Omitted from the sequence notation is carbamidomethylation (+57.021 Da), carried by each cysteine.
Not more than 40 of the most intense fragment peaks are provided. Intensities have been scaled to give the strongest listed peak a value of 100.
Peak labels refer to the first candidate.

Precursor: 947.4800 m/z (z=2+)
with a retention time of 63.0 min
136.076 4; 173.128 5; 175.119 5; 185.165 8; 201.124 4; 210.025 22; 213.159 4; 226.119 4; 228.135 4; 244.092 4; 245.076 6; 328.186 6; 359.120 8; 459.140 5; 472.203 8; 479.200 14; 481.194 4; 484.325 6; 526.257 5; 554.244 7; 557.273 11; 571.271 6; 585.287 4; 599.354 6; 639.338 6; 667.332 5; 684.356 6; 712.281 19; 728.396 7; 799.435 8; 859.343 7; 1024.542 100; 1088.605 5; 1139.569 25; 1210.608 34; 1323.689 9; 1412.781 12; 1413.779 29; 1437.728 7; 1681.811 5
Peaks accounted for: 484.325 [y4]; 599.354 [y5 +D]; 728.396 [y6 +E]; 799.435 [y7 +A]; 1024.542 [y9 +PQ]; 1139.569 [y10 +D]; 1210.608 [y11 +A]; 1323.689 [y12 +L]; 1437.728 [y13 +N]; 1681.811 [y15 +DE]; 213.159 [b2 +VL]; 328.186 [b3 +D]; 571.271 [b5 +EN]; 684.356 [b6 +L]; 554.244 [b5-NH3]; 667.332 [b6-NH3]; 185.165 [a2]; 226.119 [int(PQ)]; 228.135 [int(NL)]; 244.092 [int(EN)]; 245.076 [int(DE)]; 359.120 [int(DEN)]; 472.203 [int(LDEN)]
ID: VLDENLADPQAEDRPLV (99%)
Modified residues: none
Formula: C81H132N22O30
Theoretical neutral mass: 1892.9480 Da
Share of listed intensity explained: 64%
Cleavages seen: 11 of 16
Species: Homo sapiens
Precursor neutral mass: 1892.945 Da
Order taken from the database: V1-L2, P9-Q10, R14-V17

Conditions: The specimen is from Homo sapiens. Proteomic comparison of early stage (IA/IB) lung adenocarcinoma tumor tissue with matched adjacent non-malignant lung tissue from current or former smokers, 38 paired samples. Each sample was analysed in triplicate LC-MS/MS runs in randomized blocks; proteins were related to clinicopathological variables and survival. Recorded for this sample: material: lung tissue; clinical group: lung adenocarcinoma tumor; method: nanoLC-MS/MS, Q Exactive Plus, data-dependent, label-free. These are HCD spectra.